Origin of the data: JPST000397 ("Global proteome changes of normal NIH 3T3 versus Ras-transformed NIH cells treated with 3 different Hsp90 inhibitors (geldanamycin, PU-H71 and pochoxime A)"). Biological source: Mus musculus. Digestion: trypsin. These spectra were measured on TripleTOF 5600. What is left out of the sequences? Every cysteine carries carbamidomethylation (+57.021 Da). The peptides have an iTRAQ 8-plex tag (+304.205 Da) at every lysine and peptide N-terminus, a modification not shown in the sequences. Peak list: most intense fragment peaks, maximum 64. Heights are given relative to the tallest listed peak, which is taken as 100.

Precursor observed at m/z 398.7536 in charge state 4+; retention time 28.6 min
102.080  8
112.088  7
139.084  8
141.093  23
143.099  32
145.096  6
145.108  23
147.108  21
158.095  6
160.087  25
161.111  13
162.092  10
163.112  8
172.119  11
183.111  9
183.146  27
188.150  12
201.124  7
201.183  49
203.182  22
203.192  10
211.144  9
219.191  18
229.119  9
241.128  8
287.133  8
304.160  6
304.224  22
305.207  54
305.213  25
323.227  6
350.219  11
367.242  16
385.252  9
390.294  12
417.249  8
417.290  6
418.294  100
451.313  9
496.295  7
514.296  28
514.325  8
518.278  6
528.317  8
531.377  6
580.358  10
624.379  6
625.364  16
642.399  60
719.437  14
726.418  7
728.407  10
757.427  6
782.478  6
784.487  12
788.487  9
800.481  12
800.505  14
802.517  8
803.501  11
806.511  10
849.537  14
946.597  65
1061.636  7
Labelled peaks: y1 +K = 451.313 | y2 +E = 580.358 | y4 +IR = 849.537 | y5 +P = 946.597 | y6 +D = 1061.636 | b1 +L = 418.294 | b2 +L = 531.377 | y3-NH3 = 719.437 | a1 = 390.294 | int PIR = 367.242
Top candidate: LLDPIREK
P(correct): 99%
Alternatives: none
Formula: C58[13C]14H126N18[15N]2O19
Theoretical neutral mass: 1590.9919 Da
Error: -4.1 ppm
Share of listed intensity explained: 24%
Backbone bonds with an ion: 6 of 7
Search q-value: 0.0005
Taxon: Mus musculus
Order not shown by the fragments: I5-R6